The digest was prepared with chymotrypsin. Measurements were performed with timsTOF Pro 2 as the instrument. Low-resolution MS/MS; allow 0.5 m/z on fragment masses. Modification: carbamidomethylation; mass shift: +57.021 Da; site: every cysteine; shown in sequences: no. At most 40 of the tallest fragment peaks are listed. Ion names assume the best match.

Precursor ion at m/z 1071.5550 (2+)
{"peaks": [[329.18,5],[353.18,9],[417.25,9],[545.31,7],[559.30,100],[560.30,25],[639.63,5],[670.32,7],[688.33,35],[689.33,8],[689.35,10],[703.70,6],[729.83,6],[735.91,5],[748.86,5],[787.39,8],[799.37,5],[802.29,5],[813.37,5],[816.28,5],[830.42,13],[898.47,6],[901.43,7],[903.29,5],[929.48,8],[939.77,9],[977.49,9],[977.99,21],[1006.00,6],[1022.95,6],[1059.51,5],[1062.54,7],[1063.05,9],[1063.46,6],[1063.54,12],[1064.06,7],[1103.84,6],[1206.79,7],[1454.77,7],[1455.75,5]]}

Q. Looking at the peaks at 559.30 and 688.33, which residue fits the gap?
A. Gap 129.03: glutamate (E), residue mass 129.04.

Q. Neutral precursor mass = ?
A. The neutral mass is 2141.095 Da, from (m/z − 1.00728) × 2.

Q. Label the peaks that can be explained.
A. y(6) = 559.30; y(7) +E = 688.33; y(8) +V = 787.39; y(9) +N = 901.43; y(16)++ = 799.37; b(4) = 417.25; b(5) +Q = 545.31; b(8) +DGI = 830.42; b(9) +V = 929.48; b(14) = 1454.77; b(17)++ +EPD = 898.47; b(19)++ +GT = 977.99; b(20)++ +G = 1006.00; y(4)-H2O = 329.18; y(7)-H2O = 670.32; b(8)-NH3 = 813.37; a(8) = 802.29; p-H2O++ = 1062.54; p-NH3++ = 1063.54; y(6) 13C = 560.30; b(14) 13C = 1455.75

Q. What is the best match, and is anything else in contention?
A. SMVVQDGIVKALNVEPDGTGL - 0.99

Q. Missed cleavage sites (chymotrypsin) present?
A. Cleavage was missed after L12, for a total of 1.

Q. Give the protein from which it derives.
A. Peroxiredoxin-5, mitochondrial (PRDX5, P30044), residues 182 to 202.

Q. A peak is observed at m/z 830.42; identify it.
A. The signal at m/z 830.42 corresponds to b(8), namely the first 8 residues (SMVVQDGI), charge 1+.

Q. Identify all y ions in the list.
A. y6, y7, y8, y9 and y16.